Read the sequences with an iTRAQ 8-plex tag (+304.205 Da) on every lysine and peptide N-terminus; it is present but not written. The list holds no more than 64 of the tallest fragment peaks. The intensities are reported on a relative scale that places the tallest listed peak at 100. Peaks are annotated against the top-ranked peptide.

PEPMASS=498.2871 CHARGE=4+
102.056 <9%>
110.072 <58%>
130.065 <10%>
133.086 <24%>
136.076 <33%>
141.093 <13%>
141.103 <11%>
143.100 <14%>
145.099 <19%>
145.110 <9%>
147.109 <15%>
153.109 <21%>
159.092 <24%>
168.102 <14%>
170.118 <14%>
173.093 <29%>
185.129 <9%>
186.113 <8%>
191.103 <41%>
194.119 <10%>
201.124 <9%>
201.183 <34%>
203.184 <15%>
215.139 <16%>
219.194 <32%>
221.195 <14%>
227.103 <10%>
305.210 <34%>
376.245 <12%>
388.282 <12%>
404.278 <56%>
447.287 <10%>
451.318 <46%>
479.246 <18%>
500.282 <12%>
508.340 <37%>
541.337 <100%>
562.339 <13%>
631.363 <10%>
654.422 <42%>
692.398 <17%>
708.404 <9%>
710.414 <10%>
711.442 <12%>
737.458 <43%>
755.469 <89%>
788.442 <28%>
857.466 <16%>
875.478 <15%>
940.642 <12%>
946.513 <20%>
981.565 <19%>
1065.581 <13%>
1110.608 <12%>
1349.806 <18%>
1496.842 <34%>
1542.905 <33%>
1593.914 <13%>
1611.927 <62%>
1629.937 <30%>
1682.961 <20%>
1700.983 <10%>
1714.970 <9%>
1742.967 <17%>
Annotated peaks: {"102.056": "imm. E", "110.072": "imm. H", "173.093": "y2-H2O+", "191.103": "y2+", "201.124": "internal VT", "215.139": "internal LT", "227.103": "internal PE", "305.210": "intact tag", "404.278": "b1+", "541.337": "b2+", "654.422": "b3+", "737.458": "b4-H2O+", "755.469": "b4+", "788.442": "internal PEEK", "875.478": "internal PEEKS", "946.513": "internal PEEKSA", "981.565": "b6+", "1110.608": "b7+", "1542.905": "b8+", "1611.927": "b9-H2O+", "1629.937": "b9+", "1682.961": "b10-H2O+", "1700.983": "b10+"}
First choice: VHLTPEEKSAVTA (prob. 99%)
Modifications: only the fixed ones | Chemical formula: C74[13C]14H148N22[15N]2O27 | Precursor error: -8.2 ppm | Intensity explained: 53% | Bonds covered: 10 of 12 | Protein: Hemoglobin subunit beta (HBB, P68871) | Position in protein: 2-14 | Organism: Homo sapiens | Neutral mass: 1989.119 Da | Peptide ends: one end was not made by the enzyme | Order taken from the database: P5-E6, T12-A13

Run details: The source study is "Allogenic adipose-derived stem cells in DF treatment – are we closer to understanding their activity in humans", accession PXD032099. Source organism: Homo sapiens. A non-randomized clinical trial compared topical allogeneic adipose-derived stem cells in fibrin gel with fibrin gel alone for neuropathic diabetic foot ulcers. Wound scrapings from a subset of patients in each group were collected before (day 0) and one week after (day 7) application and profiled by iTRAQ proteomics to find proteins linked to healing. The proteins underwent trypsin digestion. The spectra were recorded on Q Exactive. Peaks come from MaxQuant's processed lists, in which most multiply charged fragments are given as 1+.